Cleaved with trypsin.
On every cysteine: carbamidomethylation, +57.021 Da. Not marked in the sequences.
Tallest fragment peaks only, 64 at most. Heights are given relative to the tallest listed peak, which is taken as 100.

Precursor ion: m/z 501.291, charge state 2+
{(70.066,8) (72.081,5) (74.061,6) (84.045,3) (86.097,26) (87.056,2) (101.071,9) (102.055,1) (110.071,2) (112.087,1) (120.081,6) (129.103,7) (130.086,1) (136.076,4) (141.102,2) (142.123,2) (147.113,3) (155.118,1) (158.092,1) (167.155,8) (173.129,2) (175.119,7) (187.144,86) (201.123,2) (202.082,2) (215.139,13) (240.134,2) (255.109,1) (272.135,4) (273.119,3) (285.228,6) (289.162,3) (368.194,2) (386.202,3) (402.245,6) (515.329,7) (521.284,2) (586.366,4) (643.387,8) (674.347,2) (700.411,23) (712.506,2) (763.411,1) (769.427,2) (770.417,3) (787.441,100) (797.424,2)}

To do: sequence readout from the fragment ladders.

Since the precursor at m/z 501.291 has charge 2+, its neutral mass is 1000.567 Da.

y ladder (C-terminus first), start = water + proton (19.018):
y1 175.119: +156.101 = R
y2 289.162: +114.043 = N
y3 402.245: +113.083 = L/I
y4 515.329: +113.084 = L/I
y5 586.366: +71.037 = A
y6 643.387: +57.021 = G
y7 700.411: +57.024 = G
y8 787.441: +87.030 = S
Difference between MH+ and the last y ion: 214.13 = a gap, perhaps L/I + T

That gives (214.13 Da)SGGALLNR; these steps do not settle the rest. Any L could be I.

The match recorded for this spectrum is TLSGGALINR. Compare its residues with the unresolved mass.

214.13: TL, 214.132 by calculation
Whole peptide: calculated 1000.567 Da, measured 1000.567.

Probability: 99%
Labelled peaks:
175.119,y1
289.162,y2
402.245,y3
515.329,y4
586.366,y5
643.387,y6
700.411,y7
787.441,y8
215.139,b2
158.092,y1-NH3
272.135,y2-NH3
769.427,y8-H2O
770.417,y8-NH3
74.061,a1
187.144,a2
173.129,int. LS-CO
201.123,int. LS
202.082,int. SGG
273.119,int. SGGA
86.097,imm L/I
87.056,imm N
112.087,imm R-NH3